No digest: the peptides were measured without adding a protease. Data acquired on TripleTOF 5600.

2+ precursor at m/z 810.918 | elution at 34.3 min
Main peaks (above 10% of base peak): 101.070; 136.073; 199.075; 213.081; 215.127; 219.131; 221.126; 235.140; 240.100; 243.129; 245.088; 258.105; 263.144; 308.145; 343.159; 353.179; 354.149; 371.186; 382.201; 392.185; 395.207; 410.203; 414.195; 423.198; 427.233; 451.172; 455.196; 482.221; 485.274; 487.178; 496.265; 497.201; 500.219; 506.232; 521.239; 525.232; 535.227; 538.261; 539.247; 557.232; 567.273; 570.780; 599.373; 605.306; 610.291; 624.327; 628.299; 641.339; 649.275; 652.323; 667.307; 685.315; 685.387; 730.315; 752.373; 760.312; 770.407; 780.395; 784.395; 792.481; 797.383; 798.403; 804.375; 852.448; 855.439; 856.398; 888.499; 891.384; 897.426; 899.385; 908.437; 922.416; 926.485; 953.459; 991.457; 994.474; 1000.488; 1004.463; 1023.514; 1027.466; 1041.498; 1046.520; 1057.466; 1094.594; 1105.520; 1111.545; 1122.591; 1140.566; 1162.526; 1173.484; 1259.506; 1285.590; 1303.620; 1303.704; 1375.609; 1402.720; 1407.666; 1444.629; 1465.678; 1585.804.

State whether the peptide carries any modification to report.
The answer is no.

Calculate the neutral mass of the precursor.
It is 1619.821 Da, since (m/z − 1.00728) × 2 gives that value.

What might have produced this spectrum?
EQLEQGIQDVYVLS, 99%

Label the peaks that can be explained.
219.13 [y2+ +LS], 258.11 [b2+ +EQ], 371.19 [b3+ +L], 500.22 [b4+ +E], 628.30 [b5+ +Q], 685.32 [b6+ +G], 798.40 [b7+ +I], 926.49 [b8+ +Q], 1041.50 [b9+ +D], 1140.57 [b10+ +V], 1303.62 [b11+ +Y], 1402.72 [b12+ +V], 240.10 [b2-H2O+], 353.18 [b3-H2O+], 482.22 [b4-H2O+], 610.29 [b5-H2O+], 667.31 [b6-H2O+], 780.40 [b7-H2O+], 908.44 [b8-H2O+], 1023.51 [b9-H2O+], 1285.59 [b11-H2O+], 770.41 [a7+], 343.16 [int. QDV], 414.20 [int. GIQD], 427.23 [int. QGIQ], 506.23 [int. QDVY], 101.07 [immonium Q], 136.07 [immonium Y]

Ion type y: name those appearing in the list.
y2.

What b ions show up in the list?
b2, b3, b4, b5, b6, b7, b8, b9, b10, b11 and b12.

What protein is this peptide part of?
Major vault protein (MVP, Q14764), residues 314 to 327.